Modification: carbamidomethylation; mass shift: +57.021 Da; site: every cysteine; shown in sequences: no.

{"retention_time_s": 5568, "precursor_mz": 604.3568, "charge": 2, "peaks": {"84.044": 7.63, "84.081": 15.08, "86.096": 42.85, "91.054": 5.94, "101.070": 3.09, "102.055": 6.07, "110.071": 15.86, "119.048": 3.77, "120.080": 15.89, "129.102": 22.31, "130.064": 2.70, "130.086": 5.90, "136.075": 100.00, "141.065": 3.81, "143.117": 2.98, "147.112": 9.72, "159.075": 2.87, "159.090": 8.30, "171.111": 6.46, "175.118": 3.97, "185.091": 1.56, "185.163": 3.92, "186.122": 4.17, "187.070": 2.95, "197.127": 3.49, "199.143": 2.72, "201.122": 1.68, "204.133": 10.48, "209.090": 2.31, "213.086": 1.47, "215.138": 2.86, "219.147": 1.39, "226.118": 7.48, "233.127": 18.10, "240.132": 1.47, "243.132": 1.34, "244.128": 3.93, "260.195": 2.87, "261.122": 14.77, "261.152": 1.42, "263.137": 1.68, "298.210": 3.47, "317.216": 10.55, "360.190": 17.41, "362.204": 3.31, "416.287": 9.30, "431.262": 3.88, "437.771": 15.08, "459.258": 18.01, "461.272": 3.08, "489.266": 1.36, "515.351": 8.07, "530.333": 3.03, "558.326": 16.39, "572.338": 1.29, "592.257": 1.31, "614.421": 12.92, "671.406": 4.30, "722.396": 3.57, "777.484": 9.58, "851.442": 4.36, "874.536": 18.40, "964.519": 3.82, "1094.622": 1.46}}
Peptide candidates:
1. LGYPYVVVIGK (99%)
Modified residues: none
Calculated mass: 1206.7012 Da
Precursor error: -1.8 ppm
Explained intensity: 74%
Protein: PARS (MEDL_31350, A0A8S3SLD4)
Protein positions: 805-815
Species: Mytilus edulis
Precursor neutral mass: 1206.699 Da
Order not fixed by the main ion series: none
Fragment assignments: immonium K-17 at 84.081, immonium L/I at 86.096, y(1)-18 at 129.102, y(1)-17 at 130.086, immonium Y at 136.075, a(2) at 143.117, y(1) at 147.112, b(2) at 171.111, y(2)-18 at 186.122, int VV at 199.143, y(2) at 204.133, int YP-28 at 233.127, int YP at 261.122, int YV at 263.137, int VVV at 298.210, y(3) at 317.216, int PYV at 360.190, int YVV at 362.204, y(4) at 416.287, y(8)(2+) at 437.771, int PYVV at 459.258, int YVVV at 461.272, y(5) at 515.351, int PYVVV at 558.326, y(6) at 614.421, int PYVVVI at 671.406, y(7) at 777.484, y(8) at 874.536, y(10) at 1094.622

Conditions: Sample organism: Mytilus edulis. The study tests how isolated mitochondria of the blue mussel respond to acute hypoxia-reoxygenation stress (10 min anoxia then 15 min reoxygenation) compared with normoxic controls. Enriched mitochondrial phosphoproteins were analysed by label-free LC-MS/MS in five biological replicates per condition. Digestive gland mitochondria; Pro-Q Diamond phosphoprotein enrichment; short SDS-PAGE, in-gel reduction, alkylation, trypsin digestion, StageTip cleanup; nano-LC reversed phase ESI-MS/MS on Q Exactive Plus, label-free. The sample: material: digestive gland mitochondria; extract: phosphoprotein enrichment; treatment: normoxic control. Peptides were generated by digestion with trypsin.